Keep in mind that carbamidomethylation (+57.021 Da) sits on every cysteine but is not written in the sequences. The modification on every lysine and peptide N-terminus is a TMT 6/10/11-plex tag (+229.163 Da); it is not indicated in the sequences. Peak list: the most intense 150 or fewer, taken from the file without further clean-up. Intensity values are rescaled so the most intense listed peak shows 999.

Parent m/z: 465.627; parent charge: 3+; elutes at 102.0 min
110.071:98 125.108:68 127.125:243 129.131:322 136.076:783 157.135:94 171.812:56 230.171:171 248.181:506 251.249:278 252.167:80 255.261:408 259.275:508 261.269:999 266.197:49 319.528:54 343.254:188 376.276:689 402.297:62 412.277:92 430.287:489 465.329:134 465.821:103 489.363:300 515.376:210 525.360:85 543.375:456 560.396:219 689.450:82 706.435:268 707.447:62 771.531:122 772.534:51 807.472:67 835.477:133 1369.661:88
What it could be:
1) LSIYEALK, 99%
Chemical formula: C60[13C]8H113N11[15N]2O17
Theoretical neutral mass: 1393.8586 Da
Matched intensity: 56%
Backbone bonds with an ion: 7 of 7
From protein: Plectin (Plec, Q9QXS1)
Neutral mass: 1393.859 Da
Order not fixed by the main ion series: none
Assignments:
reporter ion	127.125
reporter ion	129.131
imm Y	136.076
tag ion	230.171
b1	343.254
y1	376.276
a2	402.297
b2-H2O	412.277
b2	430.287
y2	489.363
a3	515.376
b3-H2O	525.360
b3	543.375
y3	560.396
y4	689.450
b4	706.435
b5	835.477

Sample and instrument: In terms of species, the sample is from Mus musculus. The study asks how the Mediator kinases CDK8 and CDK19 control intestinal secretory cell differentiation. Mouse small intestinal organoids lacking both kinases were compared with wild-type organoids by phospho-proteomics, and Mediator and SWI/SNF interactors were identified by immunoprecipitation (MED1, MED12, ARID1A, IgG controls). The one deposited run is a TMT-multiplexed mix of conditions. The sample: material: small intestinal organoids. Digestion protease: trypsin. Run on Orbitrap Exploris 480.